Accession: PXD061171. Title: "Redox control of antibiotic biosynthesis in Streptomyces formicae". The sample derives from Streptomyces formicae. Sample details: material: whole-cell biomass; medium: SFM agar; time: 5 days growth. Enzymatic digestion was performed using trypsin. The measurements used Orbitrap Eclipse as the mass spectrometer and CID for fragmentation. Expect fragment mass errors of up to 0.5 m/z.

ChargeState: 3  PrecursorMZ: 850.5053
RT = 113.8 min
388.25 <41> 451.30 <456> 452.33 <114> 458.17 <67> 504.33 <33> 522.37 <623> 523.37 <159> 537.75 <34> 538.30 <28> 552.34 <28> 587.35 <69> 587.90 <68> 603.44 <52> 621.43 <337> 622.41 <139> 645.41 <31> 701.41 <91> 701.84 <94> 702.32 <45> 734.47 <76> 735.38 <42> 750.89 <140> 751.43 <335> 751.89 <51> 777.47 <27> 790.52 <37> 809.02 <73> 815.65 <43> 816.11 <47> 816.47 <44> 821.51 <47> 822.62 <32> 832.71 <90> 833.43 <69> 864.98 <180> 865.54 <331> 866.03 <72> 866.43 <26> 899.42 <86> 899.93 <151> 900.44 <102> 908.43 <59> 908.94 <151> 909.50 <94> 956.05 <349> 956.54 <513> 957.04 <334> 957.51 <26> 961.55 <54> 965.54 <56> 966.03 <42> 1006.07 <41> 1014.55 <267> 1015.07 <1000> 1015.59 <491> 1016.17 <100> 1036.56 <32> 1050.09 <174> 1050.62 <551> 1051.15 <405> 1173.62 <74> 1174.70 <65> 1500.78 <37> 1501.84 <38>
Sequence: [+304.2071]-SEALQGALVDLVDLSLVAK[+304.2071]
Estimated probability: 0.99
Theoretical neutral mass: 2548.4973 Da | Precursor mass error: -1.3 ppm | Matched intensity: 49% | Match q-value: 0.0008 | Stretches of unproven order: S1-E2, A3-Q5, G6-A7, L8-V9, D10-L11, D13-L14
Peaks accounted for:
451.30,y1+
452.33,y1+ 13C
522.37,y2+
523.37,y2+ 13C
587.35,b9++
603.44,y3-H2O+
621.43,y3+
622.41,y3+ 13C
701.84,b11++
734.47,y4+
735.38,y4+ 13C
751.43,b12++
816.47,b5-NH3+
821.51,y5+
822.62,y5+ 13C
833.43,b5+
864.98,b14++
899.42,b15-H2O++
908.94,b15++
956.05,b16-H2O++
961.55,b7+
1014.55,b17++
1015.59,y17++
1050.09,b18++
1173.62,b9+
1174.70,b9+ 13C
1500.78,b12+
1501.84,b12+ 13C